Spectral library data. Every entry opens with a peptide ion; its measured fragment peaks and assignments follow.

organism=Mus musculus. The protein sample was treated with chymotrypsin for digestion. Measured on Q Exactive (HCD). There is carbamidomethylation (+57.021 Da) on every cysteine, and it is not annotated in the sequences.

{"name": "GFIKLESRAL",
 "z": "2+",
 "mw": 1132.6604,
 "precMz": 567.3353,
 "peaks": [[688.394, 9999, "b6"], [816.488, 7533, "y7"], [575.313, 5707, "y5"], [205.097, 3786, "b2"], [408.751, 3733, "y7^2+"], [446.272, 3274, "b4"], [177.101, 3181, "a2"], [465.290, 1234, "y8^2+"], [318.179, 1069, "b3"], [559.360, 879, "b5"], [929.592, 850, "y8"], [136.075, 788], [737.119, 742], [400.237, 729, "y7-17^2+"], [201.507, 693], [948.318, 628], [225.636, 627], [410.356, 609], [147.585, 605], [176.751, 589]]}
Probability: 99%